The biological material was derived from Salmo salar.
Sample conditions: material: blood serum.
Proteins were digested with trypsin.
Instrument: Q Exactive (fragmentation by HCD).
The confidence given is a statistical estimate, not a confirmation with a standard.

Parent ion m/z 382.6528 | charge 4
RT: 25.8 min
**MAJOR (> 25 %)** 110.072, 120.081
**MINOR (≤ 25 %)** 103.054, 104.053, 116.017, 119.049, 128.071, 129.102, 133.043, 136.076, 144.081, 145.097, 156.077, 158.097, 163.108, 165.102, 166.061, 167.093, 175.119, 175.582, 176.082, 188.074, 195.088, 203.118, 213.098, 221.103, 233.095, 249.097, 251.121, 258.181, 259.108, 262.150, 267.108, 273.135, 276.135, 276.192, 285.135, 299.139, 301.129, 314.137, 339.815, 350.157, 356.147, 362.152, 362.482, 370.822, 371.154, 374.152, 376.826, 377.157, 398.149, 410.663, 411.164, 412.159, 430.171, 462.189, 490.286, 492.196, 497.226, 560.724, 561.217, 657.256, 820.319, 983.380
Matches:
* FMEHYYC[Carbamidomethyl]FHGH | near certain, 99%
PTMs: carbamidomethylation on C7; Matched intensity: 68%; Source protein: Hemopexin (hpxa, A0A1S3PQV6); Position in protein: 207-217; Species: Salmo salar; Measured neutral mass: 1526.582 Da; Specificity: one end was not made by the enzyme; Residues the ladder does not order: F1-E3
Matched peaks: 120.08 imm(F); 110.07 imm(H); 136.08 imm(Y); 213.10 y2; 156.08 y1; 104.05 imm(M); 249.10 internal EH-H2O; 195.09 y2-H2O; 350.16 y3; 374.15 y8 3+; 133.04 imm(C(cam)); 267.11 internal EH; 657.26 y5; 301.13 internal HY; 497.23 y4; 820.32 y6; 398.15 internal MEH; 251.12 a2; 273.14 internal HY-CO; 175.58 y3 2+; 285.14 internal FH; 492.20 y7 2+; 412.16 internal EHY-H2O; 430.17 internal EHY; 560.72 y8 2+; 410.66 y6 2+; 983.38 y7